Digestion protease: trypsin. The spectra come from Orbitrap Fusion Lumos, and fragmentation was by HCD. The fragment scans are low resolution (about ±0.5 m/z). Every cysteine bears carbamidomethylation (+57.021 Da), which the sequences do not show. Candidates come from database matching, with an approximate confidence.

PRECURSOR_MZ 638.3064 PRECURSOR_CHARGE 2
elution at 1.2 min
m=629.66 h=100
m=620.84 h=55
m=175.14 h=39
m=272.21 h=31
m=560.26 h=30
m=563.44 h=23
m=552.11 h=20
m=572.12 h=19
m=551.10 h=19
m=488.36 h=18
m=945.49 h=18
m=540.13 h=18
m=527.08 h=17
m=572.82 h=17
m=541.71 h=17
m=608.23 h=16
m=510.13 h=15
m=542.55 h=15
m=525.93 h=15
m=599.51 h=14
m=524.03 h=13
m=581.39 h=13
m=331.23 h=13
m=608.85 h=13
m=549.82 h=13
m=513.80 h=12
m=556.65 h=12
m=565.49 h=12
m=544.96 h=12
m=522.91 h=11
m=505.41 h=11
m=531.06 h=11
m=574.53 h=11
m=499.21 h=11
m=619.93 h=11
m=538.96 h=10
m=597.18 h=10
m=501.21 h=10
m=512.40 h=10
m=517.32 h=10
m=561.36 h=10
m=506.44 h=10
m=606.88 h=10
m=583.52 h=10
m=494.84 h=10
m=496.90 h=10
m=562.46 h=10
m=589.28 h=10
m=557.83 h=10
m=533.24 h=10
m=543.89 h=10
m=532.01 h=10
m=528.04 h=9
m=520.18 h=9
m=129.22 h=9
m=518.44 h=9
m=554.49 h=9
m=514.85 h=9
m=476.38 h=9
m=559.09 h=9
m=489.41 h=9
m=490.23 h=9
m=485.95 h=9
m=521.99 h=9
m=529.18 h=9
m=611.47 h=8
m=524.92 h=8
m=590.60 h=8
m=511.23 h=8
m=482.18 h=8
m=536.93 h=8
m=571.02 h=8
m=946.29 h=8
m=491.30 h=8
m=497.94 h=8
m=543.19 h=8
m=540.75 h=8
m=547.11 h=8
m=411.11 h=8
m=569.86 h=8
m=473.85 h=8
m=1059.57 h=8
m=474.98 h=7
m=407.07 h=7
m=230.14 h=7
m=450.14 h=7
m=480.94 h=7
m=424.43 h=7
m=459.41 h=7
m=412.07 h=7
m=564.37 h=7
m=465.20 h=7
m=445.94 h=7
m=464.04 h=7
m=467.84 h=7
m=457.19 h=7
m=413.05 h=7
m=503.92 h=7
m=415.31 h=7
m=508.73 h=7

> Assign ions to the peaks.
a1 (129.22), y1 (175.14), y2 (331.23), b4 (488.36), precursor-H2O++ (629.66), b8 (945.49)

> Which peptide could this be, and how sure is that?
RESDNVEDRR
Probability correct: 95%

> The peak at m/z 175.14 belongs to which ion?
m/z 175.14, ion y1, the last residue (R), charge 1+.

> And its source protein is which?
Uncharacterized protein YpfJ (ypfJ, P64431), residues 7 to 16.

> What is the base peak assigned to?
For m/z 629.66, the assignment is precursor-H2O++: the whole peptide after loss of water.